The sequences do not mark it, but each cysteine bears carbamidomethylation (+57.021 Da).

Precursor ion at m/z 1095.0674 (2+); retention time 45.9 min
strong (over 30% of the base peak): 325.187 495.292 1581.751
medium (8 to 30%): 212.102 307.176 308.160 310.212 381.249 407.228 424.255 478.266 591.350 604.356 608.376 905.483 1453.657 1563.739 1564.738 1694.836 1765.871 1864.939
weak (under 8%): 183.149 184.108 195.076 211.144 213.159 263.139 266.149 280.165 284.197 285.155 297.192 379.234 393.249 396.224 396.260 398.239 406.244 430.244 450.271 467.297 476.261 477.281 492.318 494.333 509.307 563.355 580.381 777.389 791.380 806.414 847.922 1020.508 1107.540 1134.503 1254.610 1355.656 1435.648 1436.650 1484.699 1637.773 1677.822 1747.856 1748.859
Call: NPIVALPETFSDVSDRW[Oxidation]VK (confidence 0.70); or other (confidence 0.30)
Precursor neutral mass: 2188.120 Da
Ions assigned:
- 604.356: y4
- 806.414: y6
- 905.483: y7
- 1020.508: y8
- 1107.540: y9
- 1254.610: y10
- 1355.656: y11
- 1484.699: y12
- 1581.751: y13
- 791.380: y13^2
- 1694.836: y14
- 847.922: y14^2
- 1765.871: y15
- 1864.939: y16
- 212.102: b2
- 325.187: b3
- 424.255: b4
- 495.292: b5
- 608.376: b6
- 430.244: y3-H2O
- 1563.739: y13-H2O
- 1564.738: y13-NH3
- 1677.822: y14-NH3
- 1747.856: y15-H2O
- 1748.859: y15-NH3
- 195.076: b2-NH3
- 307.176: b3-H2O
- 308.160: b3-NH3
- 406.244: b4-H2O
- 407.228: b4-NH3
- 477.281: b5-H2O
- 478.266: b5-NH3
- 591.350: b6-NH3
- 184.108: a2
- 297.192: a3
- 396.260: a4
- 467.297: a5
- 580.381: a6
- 183.149: int. PI-CO
- 211.144: int. PI
- 213.159: int. IV
- 284.197: int. IVA
- 310.212: int. PIV
- 381.249: int. PIVA
- 494.333: int. PIVAL

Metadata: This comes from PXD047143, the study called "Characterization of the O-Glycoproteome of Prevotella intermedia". The sample originates from Prevotella intermedia ATCC 25611 = DSM 20706. Recorded for this sample: strain: ATCC 25611. Enzyme: trypsin. The data come from Orbitrap Fusion Lumos.